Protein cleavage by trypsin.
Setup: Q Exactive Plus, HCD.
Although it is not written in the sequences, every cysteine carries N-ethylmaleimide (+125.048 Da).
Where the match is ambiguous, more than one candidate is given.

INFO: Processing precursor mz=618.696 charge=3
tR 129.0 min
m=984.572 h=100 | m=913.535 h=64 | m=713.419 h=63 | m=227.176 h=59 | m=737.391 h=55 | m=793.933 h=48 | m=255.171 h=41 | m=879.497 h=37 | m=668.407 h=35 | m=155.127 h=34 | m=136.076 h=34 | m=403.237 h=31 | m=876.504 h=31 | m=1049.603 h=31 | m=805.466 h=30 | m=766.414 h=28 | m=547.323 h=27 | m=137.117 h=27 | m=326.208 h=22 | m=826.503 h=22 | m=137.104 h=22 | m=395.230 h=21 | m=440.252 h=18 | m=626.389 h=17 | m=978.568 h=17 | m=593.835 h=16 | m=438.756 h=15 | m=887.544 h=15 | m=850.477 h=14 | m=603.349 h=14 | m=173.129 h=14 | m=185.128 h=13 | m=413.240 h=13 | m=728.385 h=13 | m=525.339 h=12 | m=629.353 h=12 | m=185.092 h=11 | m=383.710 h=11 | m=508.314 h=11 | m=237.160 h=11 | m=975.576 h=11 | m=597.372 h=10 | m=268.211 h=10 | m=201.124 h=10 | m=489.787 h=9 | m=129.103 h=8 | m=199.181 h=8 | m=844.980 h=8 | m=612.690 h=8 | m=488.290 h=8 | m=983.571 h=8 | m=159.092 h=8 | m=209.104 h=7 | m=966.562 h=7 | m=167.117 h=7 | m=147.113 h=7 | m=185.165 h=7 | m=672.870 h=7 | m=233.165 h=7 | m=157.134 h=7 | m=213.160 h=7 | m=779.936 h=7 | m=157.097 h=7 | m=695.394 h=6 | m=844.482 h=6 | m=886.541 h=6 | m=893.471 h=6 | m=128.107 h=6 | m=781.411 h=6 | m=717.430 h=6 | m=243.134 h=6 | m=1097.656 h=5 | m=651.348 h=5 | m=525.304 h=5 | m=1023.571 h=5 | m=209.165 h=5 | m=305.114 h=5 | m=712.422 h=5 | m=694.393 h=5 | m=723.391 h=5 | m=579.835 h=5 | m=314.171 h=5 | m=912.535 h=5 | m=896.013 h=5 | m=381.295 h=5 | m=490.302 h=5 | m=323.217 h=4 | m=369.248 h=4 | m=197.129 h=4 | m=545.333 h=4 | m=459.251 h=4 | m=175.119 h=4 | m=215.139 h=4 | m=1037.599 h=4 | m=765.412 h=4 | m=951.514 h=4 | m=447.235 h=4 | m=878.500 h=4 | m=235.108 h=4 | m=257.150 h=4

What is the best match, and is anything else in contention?
R(+10)PPLEYLVAHASELIK(+8) (near certain, 99%)

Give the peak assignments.
mz,ion
227.18,internal-LI
737.39,b13++
793.93,b14++
879.50,b7
668.41,y6
155.13,y1
136.08,imm Y
403.24,y7++
876.50,y8
1049.60,b9
805.47,y7
766.41,b6
137.12,y1-H2O
440.25,b7++
978.57,b8
593.84,b10++
438.76,y8++
850.48,b15++
603.35,b5
728.39,b13-H2O++
629.35,b11++
383.71,b6++
975.58,y9
597.37,y5
268.21,y2
489.79,b8++
199.18,internal-LI-CO
844.98,y15++ M+1
612.69,prec-H2O+++
488.29,y9++
209.10,internal-AH
185.17,internal-LV-CO
672.87,b12++
213.16,internal-LV
844.48,y15++
243.13,internal-LE
525.30,b9++
381.30,y3
215.14,internal-LE-CO

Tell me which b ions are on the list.
b5, b6, b7, b8, b9, b10, b11, b12, b13, b14 and b15.